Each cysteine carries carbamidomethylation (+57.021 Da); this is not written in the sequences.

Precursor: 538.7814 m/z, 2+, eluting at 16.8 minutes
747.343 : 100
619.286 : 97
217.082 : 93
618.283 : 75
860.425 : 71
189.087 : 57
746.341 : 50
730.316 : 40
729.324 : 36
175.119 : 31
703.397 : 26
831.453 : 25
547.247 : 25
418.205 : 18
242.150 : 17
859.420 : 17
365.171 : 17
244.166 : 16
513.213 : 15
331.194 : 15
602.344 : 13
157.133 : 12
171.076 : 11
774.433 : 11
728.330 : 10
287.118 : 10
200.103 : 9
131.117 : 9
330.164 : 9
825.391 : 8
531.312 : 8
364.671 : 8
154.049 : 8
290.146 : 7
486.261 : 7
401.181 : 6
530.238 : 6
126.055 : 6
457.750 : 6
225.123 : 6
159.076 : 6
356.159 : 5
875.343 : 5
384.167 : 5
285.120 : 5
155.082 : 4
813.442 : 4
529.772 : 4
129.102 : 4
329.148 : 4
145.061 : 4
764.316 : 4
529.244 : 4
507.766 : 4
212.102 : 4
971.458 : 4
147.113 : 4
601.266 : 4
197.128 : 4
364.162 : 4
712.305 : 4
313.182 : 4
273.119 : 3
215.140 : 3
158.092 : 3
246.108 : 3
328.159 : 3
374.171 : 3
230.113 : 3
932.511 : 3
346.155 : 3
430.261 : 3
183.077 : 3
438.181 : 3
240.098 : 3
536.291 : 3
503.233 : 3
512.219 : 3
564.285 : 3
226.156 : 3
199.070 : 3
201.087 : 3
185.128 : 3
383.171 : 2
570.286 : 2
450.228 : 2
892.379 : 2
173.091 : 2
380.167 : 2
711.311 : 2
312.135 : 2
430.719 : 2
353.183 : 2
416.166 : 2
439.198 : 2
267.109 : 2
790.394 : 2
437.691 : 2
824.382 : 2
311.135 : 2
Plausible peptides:
- SGTGATATVSPK	0.90
Molecular formula: C44H77N13O18
Calculated mass: 1075.5510 Da
Share of listed intensity explained: 15%
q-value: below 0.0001
Protein: Actin-histidine N-methyltransferase (Setd3, Q91WC0)
Species: Mus musculus
Measured neutral mass: 1075.548 Da
Fragment assignments: 129.10: y1-H2O, 145.06: b2, 147.11: y1, 226.16: y2-H2O, 244.17: y2, 246.11: b3, 285.12: b4-H2O, 313.18: y3-H2O, 331.19: y3, 356.16: b5-H2O, 374.17: b5, 430.26: y4, 457.75: y10-H2O(2+), 486.26: y11-H2O(2+), 529.77: prec-H2O(2+), 531.31: y5, 602.34: y6, 703.40: y7, 774.43: y8, 813.44: y9-H2O, 831.45: y9, 932.51: y10
Probably mixed in: SEIQAEQDR/2 at m/z 538.25, with 175.12: y1, 217.08: b2, 290.15: y2, 330.16: b3, 418.21: y3, 547.25: y4, 618.28: y5, 746.34: y6, 859.42: y7

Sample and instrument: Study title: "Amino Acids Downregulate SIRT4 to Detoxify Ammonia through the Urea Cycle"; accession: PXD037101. organism=Mus musculus. Sample details: material: liver; extract: carbamyl-lysine peptide immunoenrichment. Proteins were cut into peptides with trypsin. Instrument used: Orbitrap Fusion Lumos. Fragmentation used: HCD.